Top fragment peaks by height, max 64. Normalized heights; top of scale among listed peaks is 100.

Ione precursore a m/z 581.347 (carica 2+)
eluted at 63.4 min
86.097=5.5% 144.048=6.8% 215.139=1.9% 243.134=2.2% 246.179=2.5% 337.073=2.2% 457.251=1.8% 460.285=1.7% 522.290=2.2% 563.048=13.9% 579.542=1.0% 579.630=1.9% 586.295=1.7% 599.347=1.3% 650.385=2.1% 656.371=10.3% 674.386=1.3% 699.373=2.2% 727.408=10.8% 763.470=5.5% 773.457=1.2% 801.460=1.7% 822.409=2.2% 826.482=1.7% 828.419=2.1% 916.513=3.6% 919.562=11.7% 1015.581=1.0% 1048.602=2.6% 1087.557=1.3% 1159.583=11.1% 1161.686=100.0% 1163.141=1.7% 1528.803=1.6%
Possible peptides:
  IEGVIKFEVK: very high, 99%
Mods: none | Elemental formula: C55H92N12O15 | Matched intensity: 64% | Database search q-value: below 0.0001 | Source protein: Large ribosomal subunit protein bL27 (rpmA, Q3K6K8) | Position in protein: 63-72 | Measured neutral mass: 1160.679 Da
Labelled peaks:
1161.686,precursor
919.562,y8
86.097,imm(L/I)
763.470,y6
916.513,b8
1048.602,y9
246.179,y2
243.134,b2
522.290,y4
650.385,y5
215.139,a2
460.285,y8^2+
1015.581,b9

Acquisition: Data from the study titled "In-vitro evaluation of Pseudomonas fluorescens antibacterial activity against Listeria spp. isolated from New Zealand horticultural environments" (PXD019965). Sample source (organism): Pseudomonas fluorescens. Conditions of this sample: material: cells; medium: BHI broth; time: 24 h growth; extract: whole-cell lysate, tryptic digest. Proteins were cut into peptides with trypsin. MS instrument: TripleTOF 6600.